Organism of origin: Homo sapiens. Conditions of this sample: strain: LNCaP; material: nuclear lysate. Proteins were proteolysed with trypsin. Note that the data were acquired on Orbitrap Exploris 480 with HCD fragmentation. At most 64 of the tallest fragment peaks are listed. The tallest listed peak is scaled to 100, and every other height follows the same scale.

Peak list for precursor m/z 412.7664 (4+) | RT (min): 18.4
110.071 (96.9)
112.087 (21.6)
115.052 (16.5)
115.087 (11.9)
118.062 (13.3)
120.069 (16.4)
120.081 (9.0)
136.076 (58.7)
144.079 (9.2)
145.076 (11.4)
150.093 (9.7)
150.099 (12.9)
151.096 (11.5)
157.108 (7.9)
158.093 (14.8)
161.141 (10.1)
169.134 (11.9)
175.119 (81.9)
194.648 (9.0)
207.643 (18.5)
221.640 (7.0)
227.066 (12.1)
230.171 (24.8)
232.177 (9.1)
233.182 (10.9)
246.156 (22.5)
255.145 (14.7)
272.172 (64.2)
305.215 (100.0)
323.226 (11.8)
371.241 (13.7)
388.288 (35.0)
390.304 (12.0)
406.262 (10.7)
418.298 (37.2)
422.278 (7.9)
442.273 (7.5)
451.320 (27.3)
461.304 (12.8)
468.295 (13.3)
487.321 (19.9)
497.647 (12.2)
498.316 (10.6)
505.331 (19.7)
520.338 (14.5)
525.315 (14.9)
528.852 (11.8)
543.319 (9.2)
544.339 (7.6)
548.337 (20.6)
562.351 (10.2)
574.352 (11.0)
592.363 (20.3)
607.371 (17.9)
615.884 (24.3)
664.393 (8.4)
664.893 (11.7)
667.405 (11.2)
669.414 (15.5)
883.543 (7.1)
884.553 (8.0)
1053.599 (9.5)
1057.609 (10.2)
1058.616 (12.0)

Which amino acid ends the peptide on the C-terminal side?
Arginine, R.

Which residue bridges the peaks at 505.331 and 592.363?
A residue mass of 87.032, that of serine (S), matches the observed gap of 87.032.

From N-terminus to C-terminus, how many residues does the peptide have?
Peptide length = 9 residues.

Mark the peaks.
y(1) (175.119), y(2) (272.172), y(6)++ (528.852), y(8)++ (615.884), b(1) (418.298), b(2) (505.331), b(3) (592.363), y(1)-H2O (157.108), y(1)-NH3 (158.093), y(2)-NH3 (255.145), y(4)-NH3++ (422.278), y(6)-NH3++ (520.338), y(8)-NH3++ (607.371), b(2)-H2O (487.321), b(3)-H2O (574.352), a(1) (390.304), imm(R-NH3) (112.087), intact tag (305.215)

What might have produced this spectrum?
[TMTpro]-LSSPVK[TMTpro]RPR (99%)

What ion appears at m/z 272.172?
The ion y(2) gives the peak at m/z 272.172; it corresponds to the last 2 residues (PR), charge 1+.

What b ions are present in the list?
b1, b2 and b3.

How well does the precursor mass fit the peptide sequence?
The calculated m/z equals 412.7683; accordingly, the error equals -4.6 ppm.

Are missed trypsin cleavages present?
n = 1; after K6.